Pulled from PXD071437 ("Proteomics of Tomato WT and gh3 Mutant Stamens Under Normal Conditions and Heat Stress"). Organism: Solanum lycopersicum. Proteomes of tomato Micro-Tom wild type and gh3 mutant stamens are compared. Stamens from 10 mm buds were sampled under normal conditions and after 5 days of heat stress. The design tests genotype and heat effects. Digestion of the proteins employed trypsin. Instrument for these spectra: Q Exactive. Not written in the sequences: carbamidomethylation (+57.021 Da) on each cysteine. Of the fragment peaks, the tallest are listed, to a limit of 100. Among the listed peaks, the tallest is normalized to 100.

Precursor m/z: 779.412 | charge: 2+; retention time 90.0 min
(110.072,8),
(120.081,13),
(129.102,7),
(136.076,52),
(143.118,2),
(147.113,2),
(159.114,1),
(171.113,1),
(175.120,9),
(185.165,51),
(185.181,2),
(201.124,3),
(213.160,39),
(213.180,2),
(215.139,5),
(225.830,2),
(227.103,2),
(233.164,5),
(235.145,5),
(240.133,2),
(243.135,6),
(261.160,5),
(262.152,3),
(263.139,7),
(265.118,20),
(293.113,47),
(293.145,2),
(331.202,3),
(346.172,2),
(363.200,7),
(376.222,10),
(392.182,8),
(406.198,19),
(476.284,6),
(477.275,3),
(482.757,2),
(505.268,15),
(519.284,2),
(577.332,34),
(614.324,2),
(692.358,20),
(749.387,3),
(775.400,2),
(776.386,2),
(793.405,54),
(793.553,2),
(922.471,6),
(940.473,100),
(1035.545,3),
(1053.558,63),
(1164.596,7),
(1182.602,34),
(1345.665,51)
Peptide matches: {"LVYELFTDTLTSR": 0.99}
Chemical formula: C71H112N16O23
Theoretical neutral mass: 1556.8086 Da
Protein match: Tripeptidyl-peptidase 2 (LOC101250292, A0A494G9Z3)
Observed mass: 1556.809 Da
Order taken from the database: L1-V2
Fragment ions: [(120.081, "imm F"), (136.076, "imm Y"), (175.120, "y1"), (185.165, "a2"), (213.160, "b2"), (215.139, "int(TL)"), (233.164, "int(LF-CO)"), (235.145, "int(VY-CO)"), (243.135, "int(EL)"), (261.160, "int(LF)"), (262.152, "y2"), (263.139, "int(VY)"), (265.118, "int(YE-CO)"), (293.113, "int(YE)"), (346.172, "y3-NH3"), (363.200, "y3"), (376.222, "b3"), (392.182, "int(VYE)"), (406.198, "int(YEL)"), (476.284, "y4"), (477.275, "a4"), (505.268, "b4"), (577.332, "y5"), (692.358, "y6"), (775.400, "y7-H2O"), (776.386, "y7-NH3"), (793.405, "y7"), (922.471, "y8-H2O"), (940.473, "y8"), (1035.545, "y9-H2O"), (1053.558, "y9"), (1164.596, "y10-H2O"), (1182.602, "y10"), (1345.665, "y11")]